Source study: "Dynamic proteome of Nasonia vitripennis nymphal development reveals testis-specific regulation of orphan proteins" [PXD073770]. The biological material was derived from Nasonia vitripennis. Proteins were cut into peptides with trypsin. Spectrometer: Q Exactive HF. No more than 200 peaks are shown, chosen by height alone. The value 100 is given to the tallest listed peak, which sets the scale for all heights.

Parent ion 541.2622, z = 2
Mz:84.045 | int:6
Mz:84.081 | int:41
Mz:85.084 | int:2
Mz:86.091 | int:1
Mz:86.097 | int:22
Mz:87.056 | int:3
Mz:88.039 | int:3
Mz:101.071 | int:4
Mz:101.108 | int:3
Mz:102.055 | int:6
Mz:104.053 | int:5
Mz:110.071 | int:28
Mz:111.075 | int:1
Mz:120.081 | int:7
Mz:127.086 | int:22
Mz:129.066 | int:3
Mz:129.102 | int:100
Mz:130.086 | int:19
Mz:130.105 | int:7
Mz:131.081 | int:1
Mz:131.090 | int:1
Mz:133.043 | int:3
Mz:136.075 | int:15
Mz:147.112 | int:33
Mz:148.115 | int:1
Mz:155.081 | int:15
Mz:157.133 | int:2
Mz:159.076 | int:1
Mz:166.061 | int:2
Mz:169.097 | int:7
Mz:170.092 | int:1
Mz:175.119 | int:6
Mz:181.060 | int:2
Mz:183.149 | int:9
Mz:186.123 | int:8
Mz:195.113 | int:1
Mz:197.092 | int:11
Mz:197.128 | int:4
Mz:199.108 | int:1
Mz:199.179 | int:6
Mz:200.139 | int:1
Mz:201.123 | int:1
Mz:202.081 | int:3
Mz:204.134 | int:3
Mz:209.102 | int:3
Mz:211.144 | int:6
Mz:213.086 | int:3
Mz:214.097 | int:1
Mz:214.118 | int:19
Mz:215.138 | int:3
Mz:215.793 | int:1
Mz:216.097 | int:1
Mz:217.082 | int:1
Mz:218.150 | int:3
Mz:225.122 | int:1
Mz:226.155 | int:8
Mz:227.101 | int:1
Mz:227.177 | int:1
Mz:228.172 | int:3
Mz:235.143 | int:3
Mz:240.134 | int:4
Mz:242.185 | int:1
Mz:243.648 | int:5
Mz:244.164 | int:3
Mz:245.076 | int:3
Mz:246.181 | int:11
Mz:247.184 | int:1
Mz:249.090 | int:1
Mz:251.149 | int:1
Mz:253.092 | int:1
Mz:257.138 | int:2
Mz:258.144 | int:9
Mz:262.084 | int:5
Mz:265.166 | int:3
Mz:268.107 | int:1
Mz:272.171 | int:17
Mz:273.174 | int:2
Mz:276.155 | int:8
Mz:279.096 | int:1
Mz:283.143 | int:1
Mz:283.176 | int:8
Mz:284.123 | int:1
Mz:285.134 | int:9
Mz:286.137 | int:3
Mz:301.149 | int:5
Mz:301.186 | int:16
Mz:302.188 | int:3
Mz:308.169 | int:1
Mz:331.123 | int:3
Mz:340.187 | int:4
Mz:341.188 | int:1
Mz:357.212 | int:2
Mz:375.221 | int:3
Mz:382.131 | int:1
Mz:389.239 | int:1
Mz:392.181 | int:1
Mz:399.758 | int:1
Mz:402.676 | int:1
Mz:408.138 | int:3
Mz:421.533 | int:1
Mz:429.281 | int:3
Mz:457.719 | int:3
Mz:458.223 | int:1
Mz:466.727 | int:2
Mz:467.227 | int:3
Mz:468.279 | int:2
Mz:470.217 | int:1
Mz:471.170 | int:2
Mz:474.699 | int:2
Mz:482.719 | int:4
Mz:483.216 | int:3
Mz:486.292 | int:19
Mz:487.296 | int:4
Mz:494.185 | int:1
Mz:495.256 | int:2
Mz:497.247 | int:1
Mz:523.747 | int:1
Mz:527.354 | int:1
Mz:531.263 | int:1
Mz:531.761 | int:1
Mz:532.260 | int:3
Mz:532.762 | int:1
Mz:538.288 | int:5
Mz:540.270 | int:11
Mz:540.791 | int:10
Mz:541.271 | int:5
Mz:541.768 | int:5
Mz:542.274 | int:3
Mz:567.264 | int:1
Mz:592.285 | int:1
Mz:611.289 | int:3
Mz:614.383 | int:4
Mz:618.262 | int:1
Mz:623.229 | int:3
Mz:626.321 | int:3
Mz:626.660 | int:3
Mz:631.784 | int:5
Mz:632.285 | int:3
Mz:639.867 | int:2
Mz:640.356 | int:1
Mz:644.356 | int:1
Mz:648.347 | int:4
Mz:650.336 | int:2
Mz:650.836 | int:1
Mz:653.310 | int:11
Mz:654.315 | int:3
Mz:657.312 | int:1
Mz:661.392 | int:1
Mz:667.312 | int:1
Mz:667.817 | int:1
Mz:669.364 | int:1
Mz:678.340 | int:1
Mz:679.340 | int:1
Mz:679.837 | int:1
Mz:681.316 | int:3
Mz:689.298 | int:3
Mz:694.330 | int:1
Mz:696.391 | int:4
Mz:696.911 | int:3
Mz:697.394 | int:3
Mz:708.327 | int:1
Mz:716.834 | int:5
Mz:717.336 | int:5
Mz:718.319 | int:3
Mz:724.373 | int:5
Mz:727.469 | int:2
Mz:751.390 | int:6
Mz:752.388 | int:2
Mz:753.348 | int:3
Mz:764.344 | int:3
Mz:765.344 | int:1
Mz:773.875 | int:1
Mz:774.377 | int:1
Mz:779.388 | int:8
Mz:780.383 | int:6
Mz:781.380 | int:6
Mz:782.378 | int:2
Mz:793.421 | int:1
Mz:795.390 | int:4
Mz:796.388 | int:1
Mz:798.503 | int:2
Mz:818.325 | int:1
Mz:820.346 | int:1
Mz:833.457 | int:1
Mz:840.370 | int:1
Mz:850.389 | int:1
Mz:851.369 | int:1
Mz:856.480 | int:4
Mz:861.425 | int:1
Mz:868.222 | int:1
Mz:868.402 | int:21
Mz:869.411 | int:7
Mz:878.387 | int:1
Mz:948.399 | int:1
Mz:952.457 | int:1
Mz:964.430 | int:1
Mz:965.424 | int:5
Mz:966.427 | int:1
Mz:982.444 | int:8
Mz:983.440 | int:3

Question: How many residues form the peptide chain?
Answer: Length: 9 residues.

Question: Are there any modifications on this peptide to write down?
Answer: The answer is no.

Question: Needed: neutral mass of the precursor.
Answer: Subtract 1.00728 from the m/z and multiply the result by 2: 1080.510 Da.

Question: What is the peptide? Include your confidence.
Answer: VNSQDYEVK
Match confidence: very strong, 99%

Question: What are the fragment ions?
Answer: 129.102 [y1-H2O]; 84.081 [imm. K-NH3]; 147.112 [y1]; 868.402 [y7]; 130.086 [y1-NH3]; 214.118 [b2]; 136.075 [imm. Y]; 246.181 [y2]; 653.310 [y5]; 197.092 [b2-NH3]; 982.444 [y8]; 186.123 [a2]; 869.411 [y7 iso1]; 130.105 [y1-H2O iso1]; 102.055 [imm. E]; 84.045 [imm. E-H2O]; 538.288 [y4]; 965.424 [y8-NH3]; 301.149 [b3]; 101.071 [imm. Q]; 482.719 [y8-H2O++]; 408.138 [int DYE]; 375.221 [y3]; 87.056 [imm. N]; 764.344 [y6-NH3]; 101.108 [imm. K]; 532.260 [prec-H2O++]; 983.440 [y8 iso1]; 88.039 [imm. D]; 331.123 [int SQD]; 654.315 [y5 iso1]; 228.172 [y2-H2O]; 85.084 [imm. K-NH3 iso1]; 357.212 [y3-H2O]; 532.762 [prec-H2O++ iso1]; 850.389 [y7-H2O]; 851.369 [y7-NH3]; 966.427 [y8-NH3 iso1]; 494.185 [int SQDY]; 765.344 [y6-NH3 iso1]; 283.143 [b3-H2O]; 148.115 [y1 iso1]; 964.430 [y8-H2O]; 247.184 [y2 iso1]; 284.123 [b3-NH3]; 131.090 [y1-NH3 iso1]; 392.181 [int YEV]; 818.325 [b7-H2O]

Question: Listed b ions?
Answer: b2 and b3.

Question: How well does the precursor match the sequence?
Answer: By calculation the m/z is 541.2617, which means an error of +1.0 ppm.

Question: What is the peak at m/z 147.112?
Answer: m/z 147.112: y1, the last residue (K), charge 1+.